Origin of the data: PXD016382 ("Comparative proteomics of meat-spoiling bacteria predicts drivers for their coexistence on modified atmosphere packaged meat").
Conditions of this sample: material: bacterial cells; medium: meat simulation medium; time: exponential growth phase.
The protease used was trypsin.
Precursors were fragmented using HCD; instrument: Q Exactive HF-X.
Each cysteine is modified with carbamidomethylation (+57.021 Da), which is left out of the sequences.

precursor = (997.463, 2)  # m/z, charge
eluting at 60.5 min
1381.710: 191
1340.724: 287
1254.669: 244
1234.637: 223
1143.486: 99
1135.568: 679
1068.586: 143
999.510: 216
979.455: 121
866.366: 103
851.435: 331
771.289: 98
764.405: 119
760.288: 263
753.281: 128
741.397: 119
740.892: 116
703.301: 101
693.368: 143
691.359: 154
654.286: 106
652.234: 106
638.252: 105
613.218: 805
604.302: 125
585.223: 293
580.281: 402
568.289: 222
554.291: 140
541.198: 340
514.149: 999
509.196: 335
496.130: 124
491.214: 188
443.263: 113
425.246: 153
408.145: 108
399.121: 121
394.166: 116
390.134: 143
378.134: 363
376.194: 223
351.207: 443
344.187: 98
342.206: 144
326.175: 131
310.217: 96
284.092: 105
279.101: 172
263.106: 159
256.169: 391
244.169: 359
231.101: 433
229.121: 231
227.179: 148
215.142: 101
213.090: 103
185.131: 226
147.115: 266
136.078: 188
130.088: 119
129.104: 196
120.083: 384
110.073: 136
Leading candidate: EN[Ammonia-loss]GDDVFVHFSAIGGDGFK
Conf.: 0.70
Neutral mass: 1992.911 Da
Peak annotations:
147.115 y1
351.207 y3
580.281 y6
693.368 y7
764.405 y8
851.435 y9
1135.568 y11
568.289 y11²⁺
1234.637 y12
1381.710 y13
691.359 y13²⁺
740.892 y14²⁺
284.092 b3
399.121 b4
514.149 b5
613.218 b6
760.288 b7
1143.486 b10
129.104 y1-H2O
130.088 y1-NH3
585.223 a6
185.131 int(AI)
110.073 immonium H
120.083 immonium F
741.397 y14²⁺ 13C